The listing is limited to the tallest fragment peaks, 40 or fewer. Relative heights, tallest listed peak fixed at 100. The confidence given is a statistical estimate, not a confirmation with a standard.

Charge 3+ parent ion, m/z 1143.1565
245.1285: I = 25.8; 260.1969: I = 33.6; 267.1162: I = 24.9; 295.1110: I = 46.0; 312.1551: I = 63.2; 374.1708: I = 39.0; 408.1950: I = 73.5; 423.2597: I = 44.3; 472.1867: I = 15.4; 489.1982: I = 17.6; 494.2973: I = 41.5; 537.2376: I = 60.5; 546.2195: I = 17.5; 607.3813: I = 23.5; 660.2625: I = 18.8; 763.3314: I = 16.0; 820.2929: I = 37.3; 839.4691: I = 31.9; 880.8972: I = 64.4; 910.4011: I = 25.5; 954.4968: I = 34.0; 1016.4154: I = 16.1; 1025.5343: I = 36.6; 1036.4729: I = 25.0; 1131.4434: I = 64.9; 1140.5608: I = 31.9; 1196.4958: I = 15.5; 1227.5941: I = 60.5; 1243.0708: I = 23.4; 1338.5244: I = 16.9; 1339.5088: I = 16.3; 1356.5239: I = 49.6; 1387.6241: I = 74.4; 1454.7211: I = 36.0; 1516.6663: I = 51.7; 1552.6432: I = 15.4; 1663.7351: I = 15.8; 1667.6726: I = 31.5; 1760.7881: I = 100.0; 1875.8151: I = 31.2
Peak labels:
1760.79 → y(15)
1387.62 → y(12)
408.20 → b(3)
880.90 → y(15)^2
312.16 → internal PVD
537.24 → b(4)
1227.59 → y(11)
1516.67 → y(13)
1356.52 → b(11)
295.11 → b(2)
423.26 → y(3)
494.30 → y(4)
374.17 → internal PEF
1025.53 → y(9)
954.50 → y(8)
260.20 → y(2)
1140.56 → y(10)
839.47 → y(7)
1667.67 → b(14)
1875.82 → y(16)
245.13 → internal PF
910.40 → b(7)
1036.47 → y(18)^2
267.12 → a(2)
607.38 → y(5)
660.26 → internal PEFGDN
489.20 → internal DPFE
546.22 → internal PEFGD
1338.52 → b(11)-H2O
1339.51 → b(11)-NH3
763.33 → b(6)
1663.74 → y(14)
1196.50 → b(10)
1552.64 → b(13)
472.19 → internal C[+57.0215]PVD
Putative peptide: M[+15.9949]FIEPEFGDNC[+57.0215]PVDPFEC[+57.0215]SDADTMLAYLK, very strong, 99%
Chemical formula: C150H219N33O51S4 | Theoretical neutral mass: 3426.4441 Da | Mass error: +1.1 ppm | Bond coverage: 21 of 28 | Source protein: Peroxiredoxin sll1621 (sll1621, P73728) | Protein positions: 145-173 | Organism: Synechocystis sp.

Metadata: The analysed material came from Synechocystis sp. PCC 6803 substr. GT-I. Sample details: strain: PCC 6803 substrain GT-I; material: cells; medium: BG-11; setting: turbidostat photobioreactor, artificial day-night light regime, 7% CO2. The proteins were cleaved with trypsin. Setup: Q Exactive HF, HCD.